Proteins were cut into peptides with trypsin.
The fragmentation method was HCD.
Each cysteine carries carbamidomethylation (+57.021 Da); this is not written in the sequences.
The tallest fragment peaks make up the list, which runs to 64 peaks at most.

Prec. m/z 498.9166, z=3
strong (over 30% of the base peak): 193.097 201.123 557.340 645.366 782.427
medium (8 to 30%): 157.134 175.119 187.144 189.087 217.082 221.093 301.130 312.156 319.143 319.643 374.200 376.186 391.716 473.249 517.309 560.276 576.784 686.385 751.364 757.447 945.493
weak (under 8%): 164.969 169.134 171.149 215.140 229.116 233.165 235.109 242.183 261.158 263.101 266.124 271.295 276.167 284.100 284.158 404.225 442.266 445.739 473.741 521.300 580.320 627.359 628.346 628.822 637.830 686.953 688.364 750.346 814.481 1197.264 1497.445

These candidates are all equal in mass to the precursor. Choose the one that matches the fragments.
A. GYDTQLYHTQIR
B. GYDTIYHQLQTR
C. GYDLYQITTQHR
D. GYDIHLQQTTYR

B: GYDTIYHQLQTR.

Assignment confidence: 0.95
Assigned peaks:
mz,ion
175.119,y1
276.167,y2
404.225,y3
517.309,y4
645.366,y5
782.427,y6
391.716,y6++
945.493,y7
473.249,y7++
580.320,y9++
637.830,y10++
221.093,b2
627.359,y5-H2O
628.346,y5-NH3
628.822,y10-H2O++
193.097,a2
187.144,TI-CO internal
189.087,DT-CO internal
215.140,TI internal
217.082,DT internal
266.124,HQ internal
301.130,YH internal